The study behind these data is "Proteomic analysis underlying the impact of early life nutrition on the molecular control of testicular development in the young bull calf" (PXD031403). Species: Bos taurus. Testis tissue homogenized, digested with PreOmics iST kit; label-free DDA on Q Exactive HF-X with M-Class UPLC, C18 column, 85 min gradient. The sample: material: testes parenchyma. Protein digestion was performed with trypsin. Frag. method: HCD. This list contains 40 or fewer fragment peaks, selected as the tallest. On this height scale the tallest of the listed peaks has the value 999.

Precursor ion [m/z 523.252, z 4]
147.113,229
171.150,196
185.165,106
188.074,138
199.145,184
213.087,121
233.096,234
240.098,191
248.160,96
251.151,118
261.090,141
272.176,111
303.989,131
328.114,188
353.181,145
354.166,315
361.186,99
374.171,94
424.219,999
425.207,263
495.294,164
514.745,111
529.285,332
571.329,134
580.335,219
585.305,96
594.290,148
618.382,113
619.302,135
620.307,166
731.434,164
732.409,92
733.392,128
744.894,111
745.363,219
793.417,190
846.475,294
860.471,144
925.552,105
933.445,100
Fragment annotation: 147.113 -> y1 +K, 618.382 -> y6, 925.552 -> y9 +GHI, 580.335 -> y11(2+) +PH, 744.894 -> y14(2+) +DDV, 793.417 -> y15(2+) +P, 529.285 -> y15(3+), 261.090 -> b2 +ME, 571.329 -> y11-H2O(2+), 233.096 -> a2, 328.114 -> DPD internal
Peptide call: MEEDPDDVPHGHITSLAVK, probability 90%
Modified residues: none
Elemental formula: C89H140N24O32S
Calculated mass: 2088.9786 Da
Bonds covered: 7 of 18
Neutral mass: 2088.979 Da
Order not shown by the fragments: M1-E2, E3-D4, D6-V8, P9-H10, G11-I13, T14-V18